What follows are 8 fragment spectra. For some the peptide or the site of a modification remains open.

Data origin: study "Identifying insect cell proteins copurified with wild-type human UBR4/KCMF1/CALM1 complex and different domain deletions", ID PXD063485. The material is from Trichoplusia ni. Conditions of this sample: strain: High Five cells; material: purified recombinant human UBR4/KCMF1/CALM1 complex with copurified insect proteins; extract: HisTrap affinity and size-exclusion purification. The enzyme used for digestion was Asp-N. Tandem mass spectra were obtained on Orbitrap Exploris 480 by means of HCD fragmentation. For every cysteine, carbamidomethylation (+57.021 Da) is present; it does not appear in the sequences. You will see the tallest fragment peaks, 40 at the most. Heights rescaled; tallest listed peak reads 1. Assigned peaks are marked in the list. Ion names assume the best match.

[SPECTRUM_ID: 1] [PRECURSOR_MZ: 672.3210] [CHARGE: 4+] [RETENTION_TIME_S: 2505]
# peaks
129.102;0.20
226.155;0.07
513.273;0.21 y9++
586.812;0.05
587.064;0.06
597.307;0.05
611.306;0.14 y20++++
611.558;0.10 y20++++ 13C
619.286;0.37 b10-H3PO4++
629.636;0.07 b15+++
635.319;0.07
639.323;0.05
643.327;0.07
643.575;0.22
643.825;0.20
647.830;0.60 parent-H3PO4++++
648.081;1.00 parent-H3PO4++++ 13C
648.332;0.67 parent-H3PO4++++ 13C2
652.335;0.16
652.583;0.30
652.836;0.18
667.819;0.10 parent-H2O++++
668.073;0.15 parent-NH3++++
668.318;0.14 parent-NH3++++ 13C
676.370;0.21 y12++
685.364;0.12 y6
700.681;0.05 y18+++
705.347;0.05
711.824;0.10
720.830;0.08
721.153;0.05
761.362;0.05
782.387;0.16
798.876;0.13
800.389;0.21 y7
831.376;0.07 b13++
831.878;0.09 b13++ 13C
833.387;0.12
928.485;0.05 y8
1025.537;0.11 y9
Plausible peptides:
1. DEWRPAERQS(+79.97)PTKPKDNLRPEG	65%

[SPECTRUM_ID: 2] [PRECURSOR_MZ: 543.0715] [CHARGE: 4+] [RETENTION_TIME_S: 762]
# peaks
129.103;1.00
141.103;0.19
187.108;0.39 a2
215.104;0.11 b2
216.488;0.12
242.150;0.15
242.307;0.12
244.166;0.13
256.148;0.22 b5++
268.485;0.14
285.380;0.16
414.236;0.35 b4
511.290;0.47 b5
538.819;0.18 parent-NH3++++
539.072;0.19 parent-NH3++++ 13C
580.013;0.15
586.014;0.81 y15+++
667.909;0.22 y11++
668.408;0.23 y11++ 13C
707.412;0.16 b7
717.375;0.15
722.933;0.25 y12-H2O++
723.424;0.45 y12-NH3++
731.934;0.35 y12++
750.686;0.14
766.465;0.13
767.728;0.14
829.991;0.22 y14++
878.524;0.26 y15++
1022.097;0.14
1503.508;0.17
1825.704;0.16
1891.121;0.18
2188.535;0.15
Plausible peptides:
1. DVKAPPVQTTKSKKKKKEE	90%

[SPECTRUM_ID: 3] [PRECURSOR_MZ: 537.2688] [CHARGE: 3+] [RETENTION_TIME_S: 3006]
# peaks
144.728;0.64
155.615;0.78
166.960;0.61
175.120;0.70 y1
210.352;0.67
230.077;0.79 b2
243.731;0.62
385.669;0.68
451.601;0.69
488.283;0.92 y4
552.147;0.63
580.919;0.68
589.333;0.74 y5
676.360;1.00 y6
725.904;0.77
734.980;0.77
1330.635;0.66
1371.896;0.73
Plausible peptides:
1. DNTQRFTASTAELR	90%

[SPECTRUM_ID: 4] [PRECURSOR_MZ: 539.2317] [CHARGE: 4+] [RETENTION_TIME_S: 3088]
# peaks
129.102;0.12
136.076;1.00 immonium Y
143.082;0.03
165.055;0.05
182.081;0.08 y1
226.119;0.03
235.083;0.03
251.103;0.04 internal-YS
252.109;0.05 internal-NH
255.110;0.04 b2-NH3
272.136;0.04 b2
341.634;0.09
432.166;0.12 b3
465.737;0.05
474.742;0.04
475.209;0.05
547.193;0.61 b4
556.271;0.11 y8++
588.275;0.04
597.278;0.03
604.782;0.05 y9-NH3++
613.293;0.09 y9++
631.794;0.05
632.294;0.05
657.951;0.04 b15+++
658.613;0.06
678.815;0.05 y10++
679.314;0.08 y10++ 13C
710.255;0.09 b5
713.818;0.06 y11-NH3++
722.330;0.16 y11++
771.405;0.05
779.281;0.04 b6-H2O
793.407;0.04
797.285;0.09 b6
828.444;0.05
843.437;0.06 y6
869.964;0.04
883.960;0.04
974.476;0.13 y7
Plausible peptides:
1. DRCDYSMNHMVRKYDY via the M+1 peak	99%

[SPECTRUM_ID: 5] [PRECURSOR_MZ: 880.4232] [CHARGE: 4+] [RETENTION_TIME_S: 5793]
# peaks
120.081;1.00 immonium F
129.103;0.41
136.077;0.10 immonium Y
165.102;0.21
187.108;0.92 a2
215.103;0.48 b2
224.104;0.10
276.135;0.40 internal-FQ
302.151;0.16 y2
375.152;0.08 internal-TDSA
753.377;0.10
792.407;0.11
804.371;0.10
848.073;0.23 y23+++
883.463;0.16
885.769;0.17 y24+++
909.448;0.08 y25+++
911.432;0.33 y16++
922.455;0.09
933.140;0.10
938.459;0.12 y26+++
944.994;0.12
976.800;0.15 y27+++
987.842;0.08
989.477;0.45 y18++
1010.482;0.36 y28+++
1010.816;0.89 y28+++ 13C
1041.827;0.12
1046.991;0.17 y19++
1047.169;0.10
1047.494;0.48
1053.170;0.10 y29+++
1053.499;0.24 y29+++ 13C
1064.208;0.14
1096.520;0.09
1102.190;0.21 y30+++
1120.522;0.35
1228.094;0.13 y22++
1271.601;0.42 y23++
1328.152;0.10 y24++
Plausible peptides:
1. DVFQTDSAISSKFN(+0.98)GVSAGNGRTGEERYLEPW	90%

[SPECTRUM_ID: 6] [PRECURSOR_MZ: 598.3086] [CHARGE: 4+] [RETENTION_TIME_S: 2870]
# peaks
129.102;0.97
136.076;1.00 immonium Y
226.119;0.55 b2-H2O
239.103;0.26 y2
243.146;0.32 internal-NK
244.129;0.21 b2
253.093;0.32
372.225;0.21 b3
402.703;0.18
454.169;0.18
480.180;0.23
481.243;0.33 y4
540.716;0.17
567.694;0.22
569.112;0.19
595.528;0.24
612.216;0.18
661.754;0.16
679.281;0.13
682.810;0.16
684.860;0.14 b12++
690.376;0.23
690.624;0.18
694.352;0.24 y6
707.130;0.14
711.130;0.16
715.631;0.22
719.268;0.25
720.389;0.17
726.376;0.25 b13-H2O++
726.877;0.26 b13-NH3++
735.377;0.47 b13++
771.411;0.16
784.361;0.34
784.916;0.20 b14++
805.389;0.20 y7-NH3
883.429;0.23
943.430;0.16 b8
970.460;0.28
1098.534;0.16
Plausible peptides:
1. DKKPEEDTPKSITVQNVNKYG	90%

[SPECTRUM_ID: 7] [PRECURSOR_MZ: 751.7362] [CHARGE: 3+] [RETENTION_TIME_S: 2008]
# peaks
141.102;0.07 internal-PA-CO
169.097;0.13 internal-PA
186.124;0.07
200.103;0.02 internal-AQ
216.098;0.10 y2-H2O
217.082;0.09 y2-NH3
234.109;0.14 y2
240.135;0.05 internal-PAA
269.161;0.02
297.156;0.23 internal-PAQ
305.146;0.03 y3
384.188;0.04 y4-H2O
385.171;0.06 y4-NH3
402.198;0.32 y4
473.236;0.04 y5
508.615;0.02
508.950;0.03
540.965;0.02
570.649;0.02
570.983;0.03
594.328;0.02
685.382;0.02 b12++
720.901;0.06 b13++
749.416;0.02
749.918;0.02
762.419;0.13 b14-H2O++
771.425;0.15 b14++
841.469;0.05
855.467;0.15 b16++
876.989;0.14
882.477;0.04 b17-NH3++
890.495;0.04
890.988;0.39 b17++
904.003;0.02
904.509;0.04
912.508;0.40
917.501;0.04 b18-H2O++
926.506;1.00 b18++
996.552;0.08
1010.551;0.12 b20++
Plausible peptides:
1. KKDRIREEAAATATPAAAPAQS	90%

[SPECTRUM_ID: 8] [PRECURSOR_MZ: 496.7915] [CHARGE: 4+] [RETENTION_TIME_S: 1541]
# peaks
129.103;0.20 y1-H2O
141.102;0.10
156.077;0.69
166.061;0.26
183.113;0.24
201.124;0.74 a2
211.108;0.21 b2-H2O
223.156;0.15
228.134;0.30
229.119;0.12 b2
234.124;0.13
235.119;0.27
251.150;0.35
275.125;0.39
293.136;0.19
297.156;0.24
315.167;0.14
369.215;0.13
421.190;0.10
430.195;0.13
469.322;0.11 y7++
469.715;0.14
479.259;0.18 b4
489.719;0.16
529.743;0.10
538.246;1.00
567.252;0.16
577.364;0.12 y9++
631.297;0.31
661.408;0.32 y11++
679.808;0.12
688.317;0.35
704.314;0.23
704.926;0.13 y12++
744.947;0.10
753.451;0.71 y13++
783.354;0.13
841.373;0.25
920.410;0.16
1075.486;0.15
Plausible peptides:
1. DLLHPSPASEKRKHKLK	90%